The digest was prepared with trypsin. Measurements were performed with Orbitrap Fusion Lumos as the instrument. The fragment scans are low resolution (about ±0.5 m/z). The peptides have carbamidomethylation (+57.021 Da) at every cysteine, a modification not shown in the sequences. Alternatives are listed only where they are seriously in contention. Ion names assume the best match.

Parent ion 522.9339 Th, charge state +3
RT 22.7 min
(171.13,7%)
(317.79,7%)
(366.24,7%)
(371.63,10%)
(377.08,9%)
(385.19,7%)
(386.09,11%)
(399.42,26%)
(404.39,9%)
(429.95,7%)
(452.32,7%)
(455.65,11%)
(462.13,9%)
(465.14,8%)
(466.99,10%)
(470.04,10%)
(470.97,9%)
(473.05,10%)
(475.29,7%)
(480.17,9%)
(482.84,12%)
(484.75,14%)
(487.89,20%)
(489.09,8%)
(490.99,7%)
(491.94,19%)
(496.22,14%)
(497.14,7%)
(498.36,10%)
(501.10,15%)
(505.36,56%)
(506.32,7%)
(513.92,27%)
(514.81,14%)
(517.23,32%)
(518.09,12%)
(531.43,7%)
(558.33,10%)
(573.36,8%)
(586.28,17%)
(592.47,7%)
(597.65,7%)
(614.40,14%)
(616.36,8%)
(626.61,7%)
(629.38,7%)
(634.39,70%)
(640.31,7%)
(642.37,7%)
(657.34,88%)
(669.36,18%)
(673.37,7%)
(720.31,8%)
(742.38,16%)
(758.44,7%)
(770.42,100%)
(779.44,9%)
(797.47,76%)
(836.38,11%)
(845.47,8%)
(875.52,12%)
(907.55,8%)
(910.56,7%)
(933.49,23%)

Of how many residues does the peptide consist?
Length: 13 residues.

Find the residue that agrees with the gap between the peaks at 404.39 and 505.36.
Here the gap is 100.97, a match for threonine (T) with its residue mass of 101.05.

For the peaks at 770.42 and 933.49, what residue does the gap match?
Between the peaks lies a gap of 163.07, matching tyrosine (Y), for which the residue mass is 163.06.

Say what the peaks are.
404.39	y3
505.36	y4
634.39	y5
317.79	y5^2
797.47	y6
399.42	y6^2
910.56	y7
455.65	y7^2
669.36	y11^2
586.28	b5
657.34	b6
770.42	b7
933.49	b8
616.36	y5-18
779.44	y6-18
640.31	b6-17
573.36	b10-18^2
558.33	a5
386.09	b3 or b7^2
517.23	precursor-18^3
506.32	y4 iso1

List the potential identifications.
NDREAALYETTRK (99%)

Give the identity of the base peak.
The peak at m/z 770.42 belongs to b7, i.e. the first 7 residues (NDREAAL), charge 1+.

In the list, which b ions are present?
b5, b6, b7 and b8.

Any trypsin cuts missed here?
2, namely after R3 and R12.

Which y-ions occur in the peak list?
y3, y4, y5, y6, y7 and y11.